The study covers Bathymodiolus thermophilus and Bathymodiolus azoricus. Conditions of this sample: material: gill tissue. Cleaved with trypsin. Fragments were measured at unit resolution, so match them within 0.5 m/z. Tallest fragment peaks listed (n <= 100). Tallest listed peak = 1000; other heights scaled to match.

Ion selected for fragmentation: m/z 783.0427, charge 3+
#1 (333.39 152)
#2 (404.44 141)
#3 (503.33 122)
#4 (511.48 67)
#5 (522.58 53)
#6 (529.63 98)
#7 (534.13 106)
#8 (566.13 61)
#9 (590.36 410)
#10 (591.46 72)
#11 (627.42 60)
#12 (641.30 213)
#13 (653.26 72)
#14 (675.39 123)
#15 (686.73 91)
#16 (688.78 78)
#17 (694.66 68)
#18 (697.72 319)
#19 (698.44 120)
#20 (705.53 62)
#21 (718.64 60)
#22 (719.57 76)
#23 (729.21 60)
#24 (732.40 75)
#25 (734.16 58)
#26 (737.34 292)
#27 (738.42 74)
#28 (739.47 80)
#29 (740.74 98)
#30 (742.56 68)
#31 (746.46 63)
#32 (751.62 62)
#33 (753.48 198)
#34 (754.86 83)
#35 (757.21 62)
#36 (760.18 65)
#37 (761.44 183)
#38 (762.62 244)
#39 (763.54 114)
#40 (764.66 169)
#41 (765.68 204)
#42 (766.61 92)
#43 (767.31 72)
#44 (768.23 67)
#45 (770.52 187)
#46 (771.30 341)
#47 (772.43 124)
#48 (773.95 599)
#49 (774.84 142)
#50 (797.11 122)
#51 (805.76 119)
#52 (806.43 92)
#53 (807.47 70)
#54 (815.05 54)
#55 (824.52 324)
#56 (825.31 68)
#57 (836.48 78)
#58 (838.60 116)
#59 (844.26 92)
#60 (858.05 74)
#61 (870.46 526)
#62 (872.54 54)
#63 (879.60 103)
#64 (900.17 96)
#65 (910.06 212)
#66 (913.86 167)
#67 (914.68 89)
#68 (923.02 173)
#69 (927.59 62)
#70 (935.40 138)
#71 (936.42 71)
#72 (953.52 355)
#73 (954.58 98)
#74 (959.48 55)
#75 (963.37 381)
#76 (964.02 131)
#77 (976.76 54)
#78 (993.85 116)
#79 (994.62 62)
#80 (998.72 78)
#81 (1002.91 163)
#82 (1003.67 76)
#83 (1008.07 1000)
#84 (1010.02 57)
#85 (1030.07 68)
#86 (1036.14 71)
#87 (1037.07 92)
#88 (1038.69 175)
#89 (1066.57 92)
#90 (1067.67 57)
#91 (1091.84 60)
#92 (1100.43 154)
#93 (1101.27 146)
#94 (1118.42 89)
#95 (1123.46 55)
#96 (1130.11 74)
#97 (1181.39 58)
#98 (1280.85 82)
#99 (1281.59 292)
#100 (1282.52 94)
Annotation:
503.33,y5
590.36,y6
737.34,y7
824.52,y8
953.52,y9
1066.57,y10
836.48,y15++
910.06,y16++
959.48,y17++
1002.91,y18++
1038.69,y19++
1281.59,b12
641.30,b12++
697.72,b13++
762.62,b14++
879.60,b16++
923.02,b17++
1008.07,b19++
753.48,b14-H2O++
797.11,b15-H2O++
870.46,b16-H2O++
963.37,b18-H2O++
591.46,y6 isotope
738.42,y7 isotope
954.58,y9 isotope
1067.67,y10 isotope
1282.52,b12 isotope
Possible identities:
#1 SAIASVM(+15.99)QQEGYIESFSVAGEK: 99%
Calculated monoisotopic mass: 2346.1049 Da | Intensity explained: 46% | Backbone bonds with an ion: 12 of 21 | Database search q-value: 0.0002 | Observed mass: 2346.106 Da | Residues the ladder does not order: S1-I3, Q8-Y12, V18-A19, G20-K22